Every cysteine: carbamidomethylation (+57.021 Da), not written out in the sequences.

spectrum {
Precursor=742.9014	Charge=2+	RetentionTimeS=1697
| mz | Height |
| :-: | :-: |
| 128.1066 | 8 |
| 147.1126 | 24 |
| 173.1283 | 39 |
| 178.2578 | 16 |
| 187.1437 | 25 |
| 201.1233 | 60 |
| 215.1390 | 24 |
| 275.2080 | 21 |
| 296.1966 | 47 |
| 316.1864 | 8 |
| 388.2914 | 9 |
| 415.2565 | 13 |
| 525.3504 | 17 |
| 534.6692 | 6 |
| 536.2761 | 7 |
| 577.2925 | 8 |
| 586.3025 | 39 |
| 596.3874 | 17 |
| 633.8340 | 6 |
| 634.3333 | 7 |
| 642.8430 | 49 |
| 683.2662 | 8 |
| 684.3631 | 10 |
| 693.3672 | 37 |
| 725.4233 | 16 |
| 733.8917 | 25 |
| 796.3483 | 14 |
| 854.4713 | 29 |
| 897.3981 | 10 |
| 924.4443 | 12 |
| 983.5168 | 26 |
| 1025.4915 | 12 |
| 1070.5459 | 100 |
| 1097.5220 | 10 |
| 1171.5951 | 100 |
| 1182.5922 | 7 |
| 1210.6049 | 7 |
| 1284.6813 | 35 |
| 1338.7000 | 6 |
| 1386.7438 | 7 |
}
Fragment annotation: [(147.1126, "y1"), (275.2080, "y2"), (388.2914, "y3"), (525.3504, "y4"), (596.3874, "y5"), (725.4233, "y6"), (854.4713, "y7"), (983.5168, "y8"), (1070.5459, "y9"), (1171.5951, "y10"), (586.3025, "y10(2+)"), (1284.6813, "y11"), (642.8430, "y11(2+)"), (693.3672, "y12(2+)"), (201.1233, "b2"), (415.2565, "b4"), (1210.6049, "b11"), (1338.7000, "b12"), (577.2925, "y10-18(2+)"), (633.8340, "y11-18(2+)"), (634.3333, "y11-17(2+)"), (684.3631, "y12-18(2+)"), (296.1966, "b3-18"), (173.1283, "a2"), (1182.5922, "a11"), (733.8917, "precursor-18(2+)"), (187.1437, "internal-TL-28"), (215.1390, "internal-TL"), (316.1864, "internal-TLT")]
Ranking:
1. VTLTSEEEAHLKK (confident, 99%)
Modifications: none
Molecular formula: C64H109N17O23
Theoretical neutral mass: 1483.7882 Da
Precursor neutral mass: 1483.788 Da
Stretches of unproven order: none

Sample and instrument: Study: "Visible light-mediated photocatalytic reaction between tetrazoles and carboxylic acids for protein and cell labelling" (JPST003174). The protease used was trypsin. The data were collected using HCD fragmentation.